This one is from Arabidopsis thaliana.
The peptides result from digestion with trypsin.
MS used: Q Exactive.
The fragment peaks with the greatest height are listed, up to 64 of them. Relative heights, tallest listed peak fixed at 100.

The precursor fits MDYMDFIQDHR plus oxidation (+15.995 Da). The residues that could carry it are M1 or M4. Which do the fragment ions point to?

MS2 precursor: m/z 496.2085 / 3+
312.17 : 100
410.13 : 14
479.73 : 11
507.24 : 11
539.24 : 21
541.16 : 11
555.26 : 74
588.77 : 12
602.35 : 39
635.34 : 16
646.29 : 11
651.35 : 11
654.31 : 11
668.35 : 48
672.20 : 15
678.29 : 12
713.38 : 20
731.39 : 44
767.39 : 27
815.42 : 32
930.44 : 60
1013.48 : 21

Site = M4; peptide = MDYM[Oxidation]DFIQDHR. Modification at M4 explains b3+ at 410.13, y8++ at 539.24 and y10++ at 678.29; modification at M1 does not.

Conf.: 95%
Interpreted peaks: 410.13 (b3+), 507.24 (y8-CH4SO++), 539.24 (y8++), 541.16 (internal DYM[Oxidation]D), 555.26 (y4+), 646.29 (y10-CH4SO++), 668.35 (y5+), 672.20 (b5+), 678.29 (y10++), 815.42 (y6+), 930.44 (y7+), 1013.48 (y8-CH4SO+)